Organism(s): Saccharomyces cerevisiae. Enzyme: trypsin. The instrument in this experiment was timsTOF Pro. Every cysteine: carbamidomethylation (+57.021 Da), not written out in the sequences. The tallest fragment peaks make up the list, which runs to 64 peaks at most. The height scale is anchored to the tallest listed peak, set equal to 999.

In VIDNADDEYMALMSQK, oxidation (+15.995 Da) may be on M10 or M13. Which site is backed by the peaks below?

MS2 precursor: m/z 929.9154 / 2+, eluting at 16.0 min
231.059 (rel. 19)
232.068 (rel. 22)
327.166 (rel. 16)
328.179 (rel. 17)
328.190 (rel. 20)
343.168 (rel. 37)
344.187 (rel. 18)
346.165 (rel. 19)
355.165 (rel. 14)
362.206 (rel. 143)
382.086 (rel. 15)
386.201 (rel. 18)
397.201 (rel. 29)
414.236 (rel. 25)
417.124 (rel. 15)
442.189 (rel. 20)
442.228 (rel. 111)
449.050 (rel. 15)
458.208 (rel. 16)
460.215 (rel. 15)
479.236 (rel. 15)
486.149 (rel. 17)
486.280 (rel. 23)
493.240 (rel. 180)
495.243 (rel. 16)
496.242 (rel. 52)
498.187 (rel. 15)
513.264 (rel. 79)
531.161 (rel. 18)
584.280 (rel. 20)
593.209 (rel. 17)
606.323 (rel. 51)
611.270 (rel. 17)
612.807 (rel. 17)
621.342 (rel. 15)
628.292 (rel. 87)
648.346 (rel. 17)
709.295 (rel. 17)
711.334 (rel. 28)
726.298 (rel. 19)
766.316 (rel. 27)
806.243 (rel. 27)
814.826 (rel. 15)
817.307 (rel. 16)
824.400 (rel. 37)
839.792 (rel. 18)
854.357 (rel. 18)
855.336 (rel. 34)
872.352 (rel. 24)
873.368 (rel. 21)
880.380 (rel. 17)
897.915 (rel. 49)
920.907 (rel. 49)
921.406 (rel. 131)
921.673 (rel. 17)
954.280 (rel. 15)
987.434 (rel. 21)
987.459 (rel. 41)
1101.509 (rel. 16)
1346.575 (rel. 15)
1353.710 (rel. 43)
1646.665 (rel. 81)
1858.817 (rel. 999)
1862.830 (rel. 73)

The signal assigned to y4+ at 493.240 and y5+ at 606.323 is compatible with M10 and not with M13. M10 is the modified position, so the peptide reads VIDNADDEYM[Oxidation]ALMSQK.

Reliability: confident
Fragment assignments: 231.059 -> internal-DD; 328.190 -> b3+; 344.187 -> y3-H2O+; 362.206 -> y3+; 414.236 -> a4+; 442.228 -> b4+; 493.240 -> y4+; 496.242 -> b5-NH3+; 513.264 -> b5+; 606.323 -> y5+; 611.270 -> b6-NH3+; 628.292 -> b6+; 709.295 -> y12++; 726.298 -> b7-NH3+; 766.316 -> y13++; 814.826 -> y14-H2O++; 824.400 -> y7+; 854.357 -> b8-H2O+; 855.336 -> b8-NH3+; 872.352 -> b8+; 880.380 -> y15++; 897.915 -> p-CH4SO++; 920.907 -> p-H2O++; 921.406 -> p-NH3++; 987.459 -> y8+; 1346.575 -> y11+; 1646.665 -> y14+; 1858.817 -> p+